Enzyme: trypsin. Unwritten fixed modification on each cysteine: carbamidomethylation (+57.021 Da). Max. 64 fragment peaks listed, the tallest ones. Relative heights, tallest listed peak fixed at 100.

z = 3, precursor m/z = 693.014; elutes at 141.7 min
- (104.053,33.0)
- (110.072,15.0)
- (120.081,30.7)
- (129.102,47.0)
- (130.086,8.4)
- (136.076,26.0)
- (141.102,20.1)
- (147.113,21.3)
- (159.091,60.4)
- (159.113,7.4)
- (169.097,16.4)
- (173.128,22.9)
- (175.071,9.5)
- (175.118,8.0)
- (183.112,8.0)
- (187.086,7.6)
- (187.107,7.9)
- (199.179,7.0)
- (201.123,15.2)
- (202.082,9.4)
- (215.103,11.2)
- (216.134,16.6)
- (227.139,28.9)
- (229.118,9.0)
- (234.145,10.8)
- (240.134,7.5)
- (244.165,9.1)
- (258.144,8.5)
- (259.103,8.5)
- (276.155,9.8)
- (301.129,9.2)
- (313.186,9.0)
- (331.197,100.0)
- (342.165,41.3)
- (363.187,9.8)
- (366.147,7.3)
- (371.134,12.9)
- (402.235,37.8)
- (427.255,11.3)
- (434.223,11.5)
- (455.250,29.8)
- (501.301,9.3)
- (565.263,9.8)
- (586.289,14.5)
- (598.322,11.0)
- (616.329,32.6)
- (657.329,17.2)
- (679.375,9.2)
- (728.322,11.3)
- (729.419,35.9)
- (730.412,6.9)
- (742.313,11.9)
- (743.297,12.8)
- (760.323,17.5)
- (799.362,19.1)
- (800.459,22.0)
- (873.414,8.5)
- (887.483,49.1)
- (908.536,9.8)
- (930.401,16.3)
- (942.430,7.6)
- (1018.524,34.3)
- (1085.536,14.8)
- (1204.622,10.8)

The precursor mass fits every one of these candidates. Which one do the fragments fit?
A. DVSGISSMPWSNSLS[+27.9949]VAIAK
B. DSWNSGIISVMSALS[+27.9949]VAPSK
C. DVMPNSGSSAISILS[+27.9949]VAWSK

B - DSWNSGIISVMSALS[+27.9949]VAPSK.

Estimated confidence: good
Annotation:
m/z 104.053: imm M
m/z 129.102: y1-H2O
m/z 130.086: y1-NH3
m/z 141.102: int AP-CO
m/z 147.113: y1
m/z 159.091: imm W
m/z 159.113: int SV-CO
m/z 169.097: int AP
m/z 173.128: int IS-CO
m/z 175.071: a2
m/z 183.112: int IS-H2O
m/z 187.107: int SV
m/z 201.123: int IS
m/z 202.082: int NS
m/z 215.103: int S[+27.9949]V
m/z 216.134: y2-H2O
m/z 229.118: int LS[+27.9949]
m/z 234.145: y2
m/z 240.134: int SGI-H2O
m/z 258.144: int SGI
m/z 259.103: int NSG
m/z 301.129: int WN
m/z 313.186: y3-H2O
m/z 331.197: y3
m/z 371.134: b3-H2O
m/z 402.235: y4
m/z 501.301: y5
m/z 598.322: y6-H2O
m/z 616.329: y6
m/z 729.419: y7
m/z 742.313: b7-H2O
m/z 743.297: b7-NH3
m/z 760.323: b7
m/z 800.459: y8
m/z 873.414: b8
m/z 887.483: y9
m/z 942.430: b9-H2O
m/z 1018.524: y10
m/z 1204.622: y12